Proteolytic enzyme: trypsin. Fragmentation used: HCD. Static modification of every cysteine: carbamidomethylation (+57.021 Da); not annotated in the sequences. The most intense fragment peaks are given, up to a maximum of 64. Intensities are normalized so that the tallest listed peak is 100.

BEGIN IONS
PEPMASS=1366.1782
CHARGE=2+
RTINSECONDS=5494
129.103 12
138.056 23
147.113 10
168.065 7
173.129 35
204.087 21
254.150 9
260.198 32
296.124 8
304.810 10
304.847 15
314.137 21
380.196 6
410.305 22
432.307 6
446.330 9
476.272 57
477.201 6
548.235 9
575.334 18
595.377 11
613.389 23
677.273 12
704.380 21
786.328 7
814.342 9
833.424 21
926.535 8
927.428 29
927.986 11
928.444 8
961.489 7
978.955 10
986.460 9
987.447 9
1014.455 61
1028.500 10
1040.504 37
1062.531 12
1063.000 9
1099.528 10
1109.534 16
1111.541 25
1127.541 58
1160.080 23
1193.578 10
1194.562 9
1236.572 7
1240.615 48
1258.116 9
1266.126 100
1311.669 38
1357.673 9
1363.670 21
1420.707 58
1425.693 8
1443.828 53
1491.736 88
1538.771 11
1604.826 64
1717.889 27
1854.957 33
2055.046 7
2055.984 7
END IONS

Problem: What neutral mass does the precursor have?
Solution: 2730.342 Da; that is (m/z − 1.00728) times 2.

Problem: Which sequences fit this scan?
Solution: SIPDTYAEHLIAGGLMTQEEVSEIK
Posterior probability: 99%

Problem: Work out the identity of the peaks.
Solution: 129.103 [y1-H2O], 147.113 [y1], 173.129 [a2], 260.198 [y2], 296.124 [PDT-H2O internal], 314.137 [PDT internal], 380.196 [EHL internal], 476.272 [y4], 477.201 [PDTY internal], 548.235 [PDTYA internal], 575.334 [y5], 677.273 [PDTYAE internal], 704.380 [y6], 833.424 [y7], 927.986 [y17++], 961.489 [y8], 986.460 [a9], 1014.455 [b9], 1062.531 [y9], 1109.534 [b10-H2O], 1127.541 [b10], 1160.080 [y21++], 1193.578 [y10], 1236.572 [b23++], 1240.615 [b11], 1266.126 [y23++], 1311.669 [b12], 1357.673 [prec-NH3++], 1363.670 [y12], 1420.707 [y13], 1425.693 [b14], 1491.736 [y14], 1538.771 [b15], 1604.826 [y15], 1717.889 [y16], 1854.957 [y17], 2055.046 [y19]